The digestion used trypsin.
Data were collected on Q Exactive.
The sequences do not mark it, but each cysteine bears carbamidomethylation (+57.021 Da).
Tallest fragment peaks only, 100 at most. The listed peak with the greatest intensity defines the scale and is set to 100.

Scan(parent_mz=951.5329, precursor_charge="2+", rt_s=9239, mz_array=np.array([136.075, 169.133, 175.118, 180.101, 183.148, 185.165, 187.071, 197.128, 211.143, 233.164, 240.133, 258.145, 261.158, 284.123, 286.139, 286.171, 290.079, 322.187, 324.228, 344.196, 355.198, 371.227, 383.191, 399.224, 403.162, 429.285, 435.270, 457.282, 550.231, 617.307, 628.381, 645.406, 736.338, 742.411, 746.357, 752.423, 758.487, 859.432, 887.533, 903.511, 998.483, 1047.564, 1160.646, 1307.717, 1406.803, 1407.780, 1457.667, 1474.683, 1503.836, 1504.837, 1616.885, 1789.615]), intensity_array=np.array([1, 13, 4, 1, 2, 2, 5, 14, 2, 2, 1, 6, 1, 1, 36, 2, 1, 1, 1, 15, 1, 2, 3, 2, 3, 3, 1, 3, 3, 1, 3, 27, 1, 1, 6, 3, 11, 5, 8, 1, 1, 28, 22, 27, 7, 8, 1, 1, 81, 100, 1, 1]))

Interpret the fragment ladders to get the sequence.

A precursor at m/z 951.5329 with charge 2+ means a neutral mass of 1901.051 Da.

y series read C-terminus first; origin at water plus a proton (19.018):
y1 175.118: +156.100 = R
y2 322.187: +147.069 = F
y3 435.270: +113.083 = L/I
y5 645.406: +210.136 = a gap, perhaps L/I + P
y6 758.487: +113.081 = L/I
y7 887.533: +129.046 = E
y8 1047.564: +160.031 = C(+57.02)
y9 1160.646: +113.082 = L/I
y10 1307.717: +147.071 = F
y12 1503.836: +196.119 = a gap, perhaps P + V
What remains between the final y ion and the whole peptide (MH+)? 398.22 = an unassigned stretch

b series read N-terminus first; origin at a proton (1.007):
b ion 187.071: +186.064 = a gap, perhaps W, or A + D, or E + G
b ion 286.139: +99.068 = V
b ion 399.224: +113.085 = L/I
b ion 742.411: +343.187 = an unassigned stretch

Sequence with mass gaps: [186.064 Da]VL[196.119 Da]FLCEL[210.136 Da]LFR. I and L are not distinguished.

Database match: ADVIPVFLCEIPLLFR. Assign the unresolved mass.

186.064 Da is AD, whose residues add up to 186.064.
196.119 Da is PV, whose residues add up to 196.121.
210.136 Da is PL, whose residues add up to 210.137.
Total: 1901.048 Da calculated, 1901.051 Da from the precursor.

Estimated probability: 0.99
Assigned peaks: 169.133 PV-CO internal, 175.118 y1, 183.148 IP-CO internal, 187.071 b2, 197.128 PV internal, 211.143 IP internal, 233.164 FL-CO internal, 258.145 a3, 261.158 FL internal, 286.139 b3, 290.079 CE internal, 322.187 y2, 324.228 IPL internal, 344.196 PVF internal, 371.227 a4, 399.224 b4, 403.162 LCE internal, 435.270 y3, 457.282 IPVF internal, 550.231 FLCE internal, 617.307 PVFLC internal, 628.381 y5-NH3, 645.406 y5, 742.411 b7, 746.357 PVFLCE internal, 752.423 y12 2+, 758.487 y6, 887.533 y7, 1047.564 y8, 1160.646 y9, 1307.717 y10, 1503.836 y12, 1504.837 y12 isotope